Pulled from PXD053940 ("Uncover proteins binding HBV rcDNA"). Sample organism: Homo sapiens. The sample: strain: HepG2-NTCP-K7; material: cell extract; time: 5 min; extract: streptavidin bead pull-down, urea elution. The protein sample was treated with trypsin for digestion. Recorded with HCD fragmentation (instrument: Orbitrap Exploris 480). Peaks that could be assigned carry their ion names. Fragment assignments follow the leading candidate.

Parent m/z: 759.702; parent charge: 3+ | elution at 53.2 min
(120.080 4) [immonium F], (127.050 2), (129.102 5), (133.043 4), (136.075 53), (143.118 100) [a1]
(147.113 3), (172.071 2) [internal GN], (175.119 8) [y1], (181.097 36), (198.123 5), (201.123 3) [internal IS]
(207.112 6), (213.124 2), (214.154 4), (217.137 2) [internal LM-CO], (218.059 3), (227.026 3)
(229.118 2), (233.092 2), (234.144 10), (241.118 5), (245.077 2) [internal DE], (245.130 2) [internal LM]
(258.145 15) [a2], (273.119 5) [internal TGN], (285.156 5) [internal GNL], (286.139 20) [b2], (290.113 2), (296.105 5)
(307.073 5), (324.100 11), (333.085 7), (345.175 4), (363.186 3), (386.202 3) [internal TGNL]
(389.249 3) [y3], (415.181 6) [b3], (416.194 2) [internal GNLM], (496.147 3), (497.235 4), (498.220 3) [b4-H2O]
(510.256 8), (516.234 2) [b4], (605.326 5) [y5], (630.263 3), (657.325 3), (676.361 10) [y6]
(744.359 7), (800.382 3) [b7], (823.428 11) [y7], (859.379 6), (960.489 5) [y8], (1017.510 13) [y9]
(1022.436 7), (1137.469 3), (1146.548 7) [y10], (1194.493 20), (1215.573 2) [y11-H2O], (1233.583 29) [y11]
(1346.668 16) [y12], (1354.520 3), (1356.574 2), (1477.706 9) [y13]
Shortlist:
1. [+57.0215]-LDETGNLMISEGHFASETIR (70%)
2. something else (30%)
Observed mass: 2276.084 Da